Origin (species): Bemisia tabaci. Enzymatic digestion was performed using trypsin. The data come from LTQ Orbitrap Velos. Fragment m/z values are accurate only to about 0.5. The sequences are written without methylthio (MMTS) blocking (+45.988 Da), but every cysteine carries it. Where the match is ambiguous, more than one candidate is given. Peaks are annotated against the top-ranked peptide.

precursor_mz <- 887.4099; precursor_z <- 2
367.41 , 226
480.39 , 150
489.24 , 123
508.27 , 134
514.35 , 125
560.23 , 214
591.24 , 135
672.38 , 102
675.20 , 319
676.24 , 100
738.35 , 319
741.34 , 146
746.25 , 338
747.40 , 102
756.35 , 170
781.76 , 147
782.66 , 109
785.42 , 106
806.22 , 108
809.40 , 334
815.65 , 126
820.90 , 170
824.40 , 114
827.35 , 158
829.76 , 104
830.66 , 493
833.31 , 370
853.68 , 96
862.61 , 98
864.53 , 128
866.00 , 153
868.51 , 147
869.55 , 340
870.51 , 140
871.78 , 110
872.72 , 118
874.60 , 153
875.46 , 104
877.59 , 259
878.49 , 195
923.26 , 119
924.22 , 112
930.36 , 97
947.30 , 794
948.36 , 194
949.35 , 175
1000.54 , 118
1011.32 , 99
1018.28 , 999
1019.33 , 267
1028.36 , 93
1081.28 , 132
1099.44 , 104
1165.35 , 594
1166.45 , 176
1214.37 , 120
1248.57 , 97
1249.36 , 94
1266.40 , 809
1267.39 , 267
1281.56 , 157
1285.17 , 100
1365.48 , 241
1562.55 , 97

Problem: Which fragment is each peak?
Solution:
489.24 → y(4)
560.23 → y(5)
675.20 → y(6)
746.25 → y(7)
833.31 → y(8)
947.30 → y(9)
1018.28 → y(10)
1165.35 → y(11)
1266.40 → y(12)
1365.48 → y(13)
785.42 → y(15)++
508.27 → b(5)
756.35 → b(7)
827.35 → b(8)
1028.36 → b(10)
1099.44 → b(11)
1214.37 → b(12)
591.24 → b(6)-H2O
738.35 → b(7)-H2O
809.40 → b(8)-H2O
923.26 → b(9)-H2O
1011.32 → b(10)-NH3
676.24 → y(6) isotope
747.40 → y(7) isotope
948.36 → y(9) isotope
1019.33 → y(10) isotope
1166.45 → y(11) isotope
1267.39 → y(12) isotope

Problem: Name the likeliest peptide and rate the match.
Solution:
1. GFGFVTFANSADADQAR, 99%

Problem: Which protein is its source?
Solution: RRM domain-containing protein (BEMITA_LOCUS12640, A0A9P0CGA1), residues 192 to 208.